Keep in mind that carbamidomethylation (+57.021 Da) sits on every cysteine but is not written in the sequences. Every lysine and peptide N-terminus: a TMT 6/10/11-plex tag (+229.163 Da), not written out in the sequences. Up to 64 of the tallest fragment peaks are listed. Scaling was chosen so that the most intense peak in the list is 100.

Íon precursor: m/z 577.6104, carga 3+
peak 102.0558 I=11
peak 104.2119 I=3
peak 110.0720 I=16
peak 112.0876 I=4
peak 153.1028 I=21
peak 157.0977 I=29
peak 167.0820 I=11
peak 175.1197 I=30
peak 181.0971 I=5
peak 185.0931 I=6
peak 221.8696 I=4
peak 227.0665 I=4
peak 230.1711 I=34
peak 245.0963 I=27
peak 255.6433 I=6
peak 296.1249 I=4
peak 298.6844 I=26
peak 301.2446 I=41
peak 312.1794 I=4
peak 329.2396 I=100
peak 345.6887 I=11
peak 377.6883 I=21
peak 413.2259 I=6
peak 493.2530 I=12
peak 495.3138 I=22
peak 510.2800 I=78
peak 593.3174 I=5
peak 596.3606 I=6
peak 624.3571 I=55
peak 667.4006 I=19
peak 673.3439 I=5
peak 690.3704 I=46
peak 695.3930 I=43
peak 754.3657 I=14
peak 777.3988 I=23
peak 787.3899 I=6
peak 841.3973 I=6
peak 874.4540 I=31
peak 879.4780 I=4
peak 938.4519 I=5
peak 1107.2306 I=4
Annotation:
102.0558  immonium E
110.0720  immonium H
112.0876  immonium R-NH3
157.0977  int(PS-CO)
167.0820  int(PS-H2O)
175.1197  y1+
185.0931  int(PS)
230.1711  tag ion
245.0963  int(PM(ox))
255.6433  y4++
301.2446  a1+
312.1794  y2+
329.2396  b1+
345.6887  y6-CH4SO++
377.6883  y6++
413.2259  y3+
493.2530  y4-NH3+
495.3138  b3-H3PO4+
510.2800  y4+
593.3174  y5-CH4SO+
624.3571  b4-H3PO4+
690.3704  y6-CH4SO+
695.3930  b5-H3PO4+
754.3657  y6+
777.3988  y7-CH4SO+
841.3973  y7+
874.4540  y8-CH4SO+
879.4780  b7-H3PO4+
938.4519  y8+
Best candidate: VPS(ph)EAPSPM(ox)PTHR (confidence 99%)
Protein: Sodium-dependent neutral amino acid transporter SLC6A17 (Slc6a17, Q8BJI1); Position in protein: 680-692; Species: Mus musculus; Residues whose order the peaks leave open: P2-A5, P8-M9

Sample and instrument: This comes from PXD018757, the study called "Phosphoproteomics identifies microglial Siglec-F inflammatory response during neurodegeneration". Species: Mus musculus. Experimental condition: method: TMT labelled, phosphopeptide enrichment, LC-MS/MS. Digestion protease: trypsin. Tandem mass spectra were obtained by HCD.